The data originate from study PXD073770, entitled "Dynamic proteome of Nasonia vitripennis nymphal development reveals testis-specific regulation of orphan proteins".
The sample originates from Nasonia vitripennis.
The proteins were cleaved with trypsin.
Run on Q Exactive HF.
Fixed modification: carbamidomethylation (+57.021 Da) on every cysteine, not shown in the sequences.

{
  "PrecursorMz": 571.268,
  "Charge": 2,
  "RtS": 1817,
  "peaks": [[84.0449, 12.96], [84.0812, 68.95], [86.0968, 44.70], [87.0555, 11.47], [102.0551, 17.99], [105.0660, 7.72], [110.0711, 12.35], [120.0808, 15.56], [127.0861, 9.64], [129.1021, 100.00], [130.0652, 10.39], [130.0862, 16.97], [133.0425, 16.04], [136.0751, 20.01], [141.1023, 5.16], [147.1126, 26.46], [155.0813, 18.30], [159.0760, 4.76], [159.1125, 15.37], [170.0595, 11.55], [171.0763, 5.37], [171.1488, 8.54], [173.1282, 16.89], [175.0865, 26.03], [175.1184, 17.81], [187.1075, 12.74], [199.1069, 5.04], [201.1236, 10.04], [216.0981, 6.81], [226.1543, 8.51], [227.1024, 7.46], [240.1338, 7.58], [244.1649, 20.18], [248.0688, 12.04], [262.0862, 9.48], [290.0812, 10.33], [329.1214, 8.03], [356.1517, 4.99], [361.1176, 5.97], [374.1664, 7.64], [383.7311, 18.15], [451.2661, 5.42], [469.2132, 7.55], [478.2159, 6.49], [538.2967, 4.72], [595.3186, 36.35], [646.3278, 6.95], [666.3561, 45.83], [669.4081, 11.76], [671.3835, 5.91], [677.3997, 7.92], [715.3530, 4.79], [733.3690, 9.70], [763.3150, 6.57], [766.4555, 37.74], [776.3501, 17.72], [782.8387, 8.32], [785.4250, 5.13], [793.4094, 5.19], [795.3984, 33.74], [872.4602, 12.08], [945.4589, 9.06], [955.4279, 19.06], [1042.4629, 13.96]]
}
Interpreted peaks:
666.36,y6
86.10,imm L/I
595.32,y5
795.40,y7
136.08,imm Y
955.43,y8
102.06,imm E
175.12,y1
133.04,imm C(cam)
159.11,a2
1042.46,y9
84.04,imm E-H2O
187.11,b2
469.21,y8-H2O++
216.10,int(AGS)
478.22,y8++
361.12,int(CEA)
451.27,y3
538.30,y4
Potential peptides:
1. VSCEAGSYIR (confidence 0.99)
PTMs: only the fixed ones | Molecular formula: C47H76N14O17S | Share of listed intensity explained: 34% | Backbone bonds with an ion: 8 of 9 | From protein: Uncharacterized protein (A0A7M6UL74) | Residues: 206-215 | Protein's organism: Nasonia vitripennis